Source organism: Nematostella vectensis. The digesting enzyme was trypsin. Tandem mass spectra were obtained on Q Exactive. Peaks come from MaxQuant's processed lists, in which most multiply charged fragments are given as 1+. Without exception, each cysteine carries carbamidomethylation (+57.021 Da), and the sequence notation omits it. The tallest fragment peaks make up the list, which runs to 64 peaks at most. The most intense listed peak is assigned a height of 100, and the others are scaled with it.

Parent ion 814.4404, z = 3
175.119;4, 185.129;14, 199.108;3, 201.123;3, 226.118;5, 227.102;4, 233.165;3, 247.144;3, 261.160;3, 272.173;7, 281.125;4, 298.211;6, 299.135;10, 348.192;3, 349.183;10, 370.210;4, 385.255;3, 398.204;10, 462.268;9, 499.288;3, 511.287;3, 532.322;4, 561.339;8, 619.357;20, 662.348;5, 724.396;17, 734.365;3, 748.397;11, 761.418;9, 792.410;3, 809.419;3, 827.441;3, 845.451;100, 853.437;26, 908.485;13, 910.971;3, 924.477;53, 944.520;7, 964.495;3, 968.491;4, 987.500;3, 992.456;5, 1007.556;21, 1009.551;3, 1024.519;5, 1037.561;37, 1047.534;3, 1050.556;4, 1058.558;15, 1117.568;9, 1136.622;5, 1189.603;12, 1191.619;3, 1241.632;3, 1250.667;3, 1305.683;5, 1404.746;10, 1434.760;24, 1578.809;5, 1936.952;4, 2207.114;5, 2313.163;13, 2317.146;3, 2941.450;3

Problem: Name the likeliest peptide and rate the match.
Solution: DKALAYVFVPSNVIAEYVLSSR
Probability: 99%

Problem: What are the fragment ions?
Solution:
  175.119 y1
  349.183 y3
  462.268 y4
  561.339 y5
  724.396 y6
  853.437 y7
  924.477 y8
  1037.561 y9
  1136.622 y10
  1250.667 y11
  1434.760 y13
  499.288 b5
  662.348 b6
  761.418 b7
  908.485 b8
  1007.556 b9
  1305.683 b12
  1404.746 b13
  226.118 b2-18
  227.102 b2-17
  185.129 internal AL
  201.123 internal LS
  247.144 internal VF
  281.125 internal PSN-18
  299.135 internal PSN
  348.192 internal LAY
  398.204 internal VPSN
  511.287 internal PSNVI

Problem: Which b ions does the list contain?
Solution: b5, b6, b7, b8, b9, b12 and b13.